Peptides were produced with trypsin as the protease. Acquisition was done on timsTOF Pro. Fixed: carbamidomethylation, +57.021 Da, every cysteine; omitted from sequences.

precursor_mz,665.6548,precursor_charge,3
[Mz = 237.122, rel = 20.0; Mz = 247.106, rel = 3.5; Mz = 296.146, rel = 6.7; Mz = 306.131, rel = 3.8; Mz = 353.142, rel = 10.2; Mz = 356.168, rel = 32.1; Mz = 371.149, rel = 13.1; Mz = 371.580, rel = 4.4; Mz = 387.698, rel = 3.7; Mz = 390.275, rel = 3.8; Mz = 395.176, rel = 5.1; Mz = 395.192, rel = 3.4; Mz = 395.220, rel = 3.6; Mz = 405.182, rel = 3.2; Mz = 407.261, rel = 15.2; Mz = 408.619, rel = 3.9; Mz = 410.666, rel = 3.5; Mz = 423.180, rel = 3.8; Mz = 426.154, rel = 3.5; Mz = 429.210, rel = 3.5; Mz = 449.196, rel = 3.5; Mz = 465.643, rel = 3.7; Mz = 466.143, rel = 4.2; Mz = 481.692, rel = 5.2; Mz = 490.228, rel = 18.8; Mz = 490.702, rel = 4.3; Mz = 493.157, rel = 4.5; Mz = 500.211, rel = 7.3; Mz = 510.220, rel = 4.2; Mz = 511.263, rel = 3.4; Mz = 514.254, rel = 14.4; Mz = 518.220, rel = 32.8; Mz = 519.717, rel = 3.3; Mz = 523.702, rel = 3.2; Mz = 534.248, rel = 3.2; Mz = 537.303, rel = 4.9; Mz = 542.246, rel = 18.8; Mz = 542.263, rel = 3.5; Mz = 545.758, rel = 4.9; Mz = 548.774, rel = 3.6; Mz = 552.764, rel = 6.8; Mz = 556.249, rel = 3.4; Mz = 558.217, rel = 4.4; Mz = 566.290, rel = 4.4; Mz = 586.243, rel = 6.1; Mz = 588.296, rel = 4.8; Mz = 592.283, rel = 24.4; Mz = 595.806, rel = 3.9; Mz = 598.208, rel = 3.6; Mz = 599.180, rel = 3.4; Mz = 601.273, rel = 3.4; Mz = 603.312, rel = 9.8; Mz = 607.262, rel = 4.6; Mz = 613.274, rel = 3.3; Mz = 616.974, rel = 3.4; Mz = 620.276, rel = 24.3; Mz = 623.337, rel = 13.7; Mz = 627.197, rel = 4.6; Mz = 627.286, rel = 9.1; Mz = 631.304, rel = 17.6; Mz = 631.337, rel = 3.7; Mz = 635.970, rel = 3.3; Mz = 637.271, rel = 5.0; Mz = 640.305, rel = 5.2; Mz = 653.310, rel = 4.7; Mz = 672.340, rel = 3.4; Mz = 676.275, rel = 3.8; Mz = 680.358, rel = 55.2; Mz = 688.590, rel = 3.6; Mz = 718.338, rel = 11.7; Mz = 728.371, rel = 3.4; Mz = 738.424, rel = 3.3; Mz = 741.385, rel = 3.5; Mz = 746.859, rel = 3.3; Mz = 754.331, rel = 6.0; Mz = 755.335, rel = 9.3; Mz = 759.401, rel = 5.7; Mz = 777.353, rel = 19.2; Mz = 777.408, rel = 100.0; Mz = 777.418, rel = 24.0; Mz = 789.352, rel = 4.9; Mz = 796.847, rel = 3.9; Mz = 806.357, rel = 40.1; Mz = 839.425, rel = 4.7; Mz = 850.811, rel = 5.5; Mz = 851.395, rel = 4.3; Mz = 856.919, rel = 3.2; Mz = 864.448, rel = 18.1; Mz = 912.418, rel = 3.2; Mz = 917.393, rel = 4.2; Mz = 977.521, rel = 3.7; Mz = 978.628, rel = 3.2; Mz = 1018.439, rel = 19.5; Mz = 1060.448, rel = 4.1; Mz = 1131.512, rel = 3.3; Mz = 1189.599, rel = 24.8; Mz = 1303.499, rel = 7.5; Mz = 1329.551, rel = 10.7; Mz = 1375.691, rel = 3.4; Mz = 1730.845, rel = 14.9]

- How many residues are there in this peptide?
  Residue count: 17.

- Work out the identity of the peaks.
  680.358 (y6), 806.357 (b6), 518.220 (int PGSEF), 356.168 (int FAH), 1189.599 (y11), 592.283 (a5), 620.276 (b5), 777.418 (y7), 237.122 (a2), 1018.439 (b8), 542.246 (int FAHW), 864.448 (y8), 631.304 (int PGSEFI), 407.261 (y3), 1730.845 (y15), 623.337 (y5), 759.401 (y7-H2O), 977.521 (y9), 247.106 (b2-H2O), 1375.691 (y12), 1131.512 (b9), 856.919 (y15-H2O^2)

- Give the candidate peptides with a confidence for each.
  1. TYFAHWPDLSPGSEFIK - near certain, 99%

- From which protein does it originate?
  Hemoglobin, alpha embryonic 5 (LOC116044345, A0A8D0D5R6, Sander lucioperca), residues 42 to 58.

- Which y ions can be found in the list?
  y3, y5, y6, y7, y8, y9, y11, y12 and y15.